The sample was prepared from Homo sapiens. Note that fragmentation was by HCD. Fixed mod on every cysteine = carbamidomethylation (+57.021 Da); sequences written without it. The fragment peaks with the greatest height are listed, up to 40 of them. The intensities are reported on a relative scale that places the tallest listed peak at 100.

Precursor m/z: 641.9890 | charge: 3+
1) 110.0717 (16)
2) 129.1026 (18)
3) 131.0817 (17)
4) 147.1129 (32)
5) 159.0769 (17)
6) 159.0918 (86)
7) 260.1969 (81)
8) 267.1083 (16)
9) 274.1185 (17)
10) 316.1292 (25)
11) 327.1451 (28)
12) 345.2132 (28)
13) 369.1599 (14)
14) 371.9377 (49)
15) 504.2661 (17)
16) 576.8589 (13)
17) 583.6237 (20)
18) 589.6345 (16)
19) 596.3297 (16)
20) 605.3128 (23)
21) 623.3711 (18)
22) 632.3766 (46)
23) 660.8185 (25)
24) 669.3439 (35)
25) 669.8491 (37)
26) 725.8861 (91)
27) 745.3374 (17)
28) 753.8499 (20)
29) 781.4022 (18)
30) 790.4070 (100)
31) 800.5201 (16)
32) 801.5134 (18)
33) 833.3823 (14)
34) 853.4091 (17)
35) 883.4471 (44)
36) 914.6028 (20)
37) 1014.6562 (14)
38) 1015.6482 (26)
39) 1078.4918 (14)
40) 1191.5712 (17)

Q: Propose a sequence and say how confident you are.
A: ASWELQSLRPHDEDIK (prob. 99%)

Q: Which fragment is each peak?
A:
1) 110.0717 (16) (imm. H)
2) 129.1026 (18) (y(1)-H2O)
3) 131.0817 (17) (a(2))
4) 147.1129 (32) (y(1))
5) 159.0769 (17) (b(2))
6) 159.0918 (86) (imm. W)
7) 260.1969 (81) (y(2))
8) 267.1083 (16) (?)
9) 274.1185 (17) (int SW)
10) 316.1292 (25) (int WE)
11) 327.1451 (28) (b(3)-H2O)
12) 345.2132 (28) (?)
13) 369.1599 (14) (?)
14) 371.9377 (49) (?)
15) 504.2661 (17) (y(4))
16) 576.8589 (13) (?)
17) 583.6237 (20) (?)
18) 589.6345 (16) (?)
19) 596.3297 (16) (?)
20) 605.3128 (23) (y(10)^2)
21) 623.3711 (18) (?)
22) 632.3766 (46) (?)
23) 660.8185 (25) (?)
24) 669.3439 (35) (y(11)^2)
25) 669.8491 (37) (y(11)^2 13C)
26) 725.8861 (91) (y(12)^2)
27) 745.3374 (17) (?)
28) 753.8499 (20) (?)
29) 781.4022 (18) (y(13)-H2O^2)
30) 790.4070 (100) (y(13)^2)
31) 800.5201 (16) (?)
32) 801.5134 (18) (?)
33) 833.3823 (14) (?)
34) 853.4091 (17) (y(7))
35) 883.4471 (44) (y(14)^2)
36) 914.6028 (20) (?)
37) 1014.6562 (14) (?)
38) 1015.6482 (26) (?)
39) 1078.4918 (14) (?)
40) 1191.5712 (17) (?)

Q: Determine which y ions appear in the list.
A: y1, y2, y4, y7, y10, y11, y12, y13 and y14.